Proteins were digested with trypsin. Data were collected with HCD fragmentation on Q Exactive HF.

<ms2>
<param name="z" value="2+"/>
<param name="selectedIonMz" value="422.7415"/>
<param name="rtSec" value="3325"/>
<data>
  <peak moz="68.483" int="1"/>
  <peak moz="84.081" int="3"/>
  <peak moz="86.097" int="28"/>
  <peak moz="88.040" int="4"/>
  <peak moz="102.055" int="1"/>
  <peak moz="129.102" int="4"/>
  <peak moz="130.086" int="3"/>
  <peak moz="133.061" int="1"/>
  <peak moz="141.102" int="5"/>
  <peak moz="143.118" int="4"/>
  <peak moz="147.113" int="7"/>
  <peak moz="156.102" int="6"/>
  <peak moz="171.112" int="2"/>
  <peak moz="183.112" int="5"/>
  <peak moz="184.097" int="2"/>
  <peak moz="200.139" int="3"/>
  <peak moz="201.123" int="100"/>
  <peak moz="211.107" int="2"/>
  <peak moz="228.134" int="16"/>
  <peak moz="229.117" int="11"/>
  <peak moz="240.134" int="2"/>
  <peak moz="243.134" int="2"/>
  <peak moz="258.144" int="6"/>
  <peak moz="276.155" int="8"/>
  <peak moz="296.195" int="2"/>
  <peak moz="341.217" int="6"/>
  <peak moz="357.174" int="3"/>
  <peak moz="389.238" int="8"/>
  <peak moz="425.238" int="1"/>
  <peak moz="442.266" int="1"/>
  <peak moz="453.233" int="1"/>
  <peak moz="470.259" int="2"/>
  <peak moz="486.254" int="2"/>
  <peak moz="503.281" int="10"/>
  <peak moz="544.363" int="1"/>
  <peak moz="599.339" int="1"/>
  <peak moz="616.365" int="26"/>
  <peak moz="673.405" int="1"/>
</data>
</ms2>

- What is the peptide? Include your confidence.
  DILNLEK
Probability: 0.99

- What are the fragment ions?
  {"Imm-K-NH3": 84.081, "Imm-L/I": 86.097, "a1": 88.040, "Imm-E": 102.055, "y1-H2O": 129.102, "y1-NH3": 130.086, "y1": 147.113, "int LN-CO": 200.139, "a2": 201.123, "b2-H2O": 211.107, "int LN": 228.134, "b2": 229.117, "int LE": 243.134, "y2-H2O": 258.144, "y2": 276.155, "int ILN": 341.217, "int NLE": 357.174, "y3": 389.238, "int LNLE": 470.259, "y4-NH3": 486.254, "y4": 503.281, "y5-NH3": 599.339, "y5": 616.365}

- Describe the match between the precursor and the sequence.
  Computed m/z 422.7424, giving -2.1 ppm error.

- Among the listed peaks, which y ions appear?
  y1, y2, y3, y4 and y5.